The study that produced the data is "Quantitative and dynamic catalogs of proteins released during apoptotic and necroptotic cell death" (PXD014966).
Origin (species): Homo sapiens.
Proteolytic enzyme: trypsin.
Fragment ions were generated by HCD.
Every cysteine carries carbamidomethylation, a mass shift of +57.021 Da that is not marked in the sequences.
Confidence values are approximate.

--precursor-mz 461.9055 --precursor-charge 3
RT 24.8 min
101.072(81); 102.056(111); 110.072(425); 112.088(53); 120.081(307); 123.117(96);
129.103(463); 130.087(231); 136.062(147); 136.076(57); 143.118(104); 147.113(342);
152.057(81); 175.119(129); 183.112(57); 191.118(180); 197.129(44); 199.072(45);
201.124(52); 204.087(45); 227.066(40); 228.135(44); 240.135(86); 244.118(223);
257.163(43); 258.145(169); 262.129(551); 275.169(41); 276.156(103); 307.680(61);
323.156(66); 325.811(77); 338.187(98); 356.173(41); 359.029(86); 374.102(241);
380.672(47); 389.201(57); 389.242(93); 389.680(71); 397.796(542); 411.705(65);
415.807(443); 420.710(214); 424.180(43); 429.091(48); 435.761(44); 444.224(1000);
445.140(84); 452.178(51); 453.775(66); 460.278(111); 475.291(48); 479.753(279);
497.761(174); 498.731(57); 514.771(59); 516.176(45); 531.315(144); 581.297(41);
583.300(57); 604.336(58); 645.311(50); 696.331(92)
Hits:
1. AFHSSLHESIQK | firm
Modifications: none | Formula: C61H94N18O19 | Mass error: +0.3 ppm | Explained intensity: 30% | Backbone bonds with an ion: 7 of 11 | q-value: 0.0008 | Order not fixed by the main ion series: A1-F2, S4-H7
Fragment assignments: 101.072 immonium Q; 102.056 immonium E; 110.072 immonium H; 120.081 immonium F; 129.103 y1-H2O; 130.087 y1-NH3; 147.113 y1; 191.118 a2; 257.163 y2-H2O; 258.145 y2-NH3; 275.169 y2; 356.173 b3; 475.291 y4; 498.731 b9++; 514.771 y9++; 583.300 y10++; 604.336 y5